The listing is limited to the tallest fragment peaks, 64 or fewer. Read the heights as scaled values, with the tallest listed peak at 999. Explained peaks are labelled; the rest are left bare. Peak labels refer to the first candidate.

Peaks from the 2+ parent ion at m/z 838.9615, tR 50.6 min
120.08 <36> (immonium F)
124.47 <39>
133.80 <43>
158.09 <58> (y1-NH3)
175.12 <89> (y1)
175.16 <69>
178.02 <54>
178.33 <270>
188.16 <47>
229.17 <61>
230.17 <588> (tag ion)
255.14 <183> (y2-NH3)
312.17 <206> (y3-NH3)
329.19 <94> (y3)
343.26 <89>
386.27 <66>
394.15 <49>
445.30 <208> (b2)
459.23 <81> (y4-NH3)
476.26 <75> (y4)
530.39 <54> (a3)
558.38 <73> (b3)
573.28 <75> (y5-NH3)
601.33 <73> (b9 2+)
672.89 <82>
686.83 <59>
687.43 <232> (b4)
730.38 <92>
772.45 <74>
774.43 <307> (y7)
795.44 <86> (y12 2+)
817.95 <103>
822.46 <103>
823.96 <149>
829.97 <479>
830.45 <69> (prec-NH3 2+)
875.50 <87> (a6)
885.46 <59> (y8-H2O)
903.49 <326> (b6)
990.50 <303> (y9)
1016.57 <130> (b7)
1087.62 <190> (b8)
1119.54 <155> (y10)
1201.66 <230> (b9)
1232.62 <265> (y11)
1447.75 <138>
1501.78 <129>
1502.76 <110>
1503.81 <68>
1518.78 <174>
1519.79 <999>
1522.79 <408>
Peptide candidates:
  SK[TMT6plex]LESELANFGPR (99%)
Mods: a TMT 6/10/11-plex tag on K2 | Molecular formula: C71[13C]4H122N19[15N]O23 | Calculated monoisotopic mass: 1675.9096 Da | Bonds covered: 10 of 12 | From protein: Structural maintenance of chromosomes protein 1A (SMC1A, Q14683) | Taxon: Homo sapiens | Residues the ladder does not order: S5-E6, G11-P12

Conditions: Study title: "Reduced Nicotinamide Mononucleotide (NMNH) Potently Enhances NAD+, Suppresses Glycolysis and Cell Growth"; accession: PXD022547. The material is from Homo sapiens. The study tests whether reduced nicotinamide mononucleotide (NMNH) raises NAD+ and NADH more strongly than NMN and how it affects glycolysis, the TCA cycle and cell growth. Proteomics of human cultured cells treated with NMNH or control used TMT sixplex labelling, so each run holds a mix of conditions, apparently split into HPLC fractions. Recorded for this sample: material: cultured cells. Digestion of the proteins employed trypsin. MS2 spectra: HCD, acquired on Orbitrap Fusion Lumos.